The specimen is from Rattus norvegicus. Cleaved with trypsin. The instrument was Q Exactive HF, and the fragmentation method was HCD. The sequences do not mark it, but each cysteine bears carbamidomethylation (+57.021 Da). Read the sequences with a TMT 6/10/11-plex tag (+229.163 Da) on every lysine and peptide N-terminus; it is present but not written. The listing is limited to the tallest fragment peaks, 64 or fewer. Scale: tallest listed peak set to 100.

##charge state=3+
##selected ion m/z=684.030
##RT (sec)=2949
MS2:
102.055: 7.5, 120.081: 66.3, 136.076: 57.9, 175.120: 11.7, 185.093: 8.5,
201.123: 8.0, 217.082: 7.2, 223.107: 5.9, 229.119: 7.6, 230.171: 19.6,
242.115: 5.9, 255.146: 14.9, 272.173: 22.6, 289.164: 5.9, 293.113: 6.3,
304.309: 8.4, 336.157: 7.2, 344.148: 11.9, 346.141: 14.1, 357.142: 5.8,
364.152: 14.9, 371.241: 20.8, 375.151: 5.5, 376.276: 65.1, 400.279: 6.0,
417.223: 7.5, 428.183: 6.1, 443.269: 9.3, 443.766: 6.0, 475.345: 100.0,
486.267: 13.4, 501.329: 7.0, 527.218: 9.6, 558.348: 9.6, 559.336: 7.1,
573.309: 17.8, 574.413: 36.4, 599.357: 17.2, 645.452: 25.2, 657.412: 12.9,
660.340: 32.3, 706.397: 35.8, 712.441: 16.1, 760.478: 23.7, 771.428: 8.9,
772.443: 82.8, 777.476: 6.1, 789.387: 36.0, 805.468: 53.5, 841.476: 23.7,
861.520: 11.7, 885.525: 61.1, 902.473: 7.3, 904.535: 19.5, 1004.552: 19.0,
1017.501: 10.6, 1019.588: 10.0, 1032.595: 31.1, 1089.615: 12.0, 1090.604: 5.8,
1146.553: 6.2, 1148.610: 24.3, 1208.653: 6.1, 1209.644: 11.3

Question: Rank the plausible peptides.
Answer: IESFVVEDIESGVQNR (99%)

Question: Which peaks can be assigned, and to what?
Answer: y1 (175.120); y2 (289.164); y3 (417.223); y5 (573.309); y6 (660.340); y7 (789.387); y8 (902.473); y9 (1017.501); y10 (1146.553); b3 (559.336); b4 (706.397); b5 (805.468); b6 (904.535); b8 (1148.610); a5 (777.476); int. VED (344.148); int. ESF-H2O (346.141); int. ESF (364.152); imm(E) (102.055); imm(F) (120.081); tag ion (230.171)

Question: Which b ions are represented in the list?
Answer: b3, b4, b5, b6 and b8.

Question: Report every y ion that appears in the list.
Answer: y1, y2, y3, y5, y6, y7, y8, y9 and y10.

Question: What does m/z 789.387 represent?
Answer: At m/z 789.387: y7, corresponding to the last 7 residues (ESGVQNR), charge 1+.

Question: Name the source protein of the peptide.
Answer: RNA helicase (Rig1, A0A8I6GKW7), residues 890 to 905.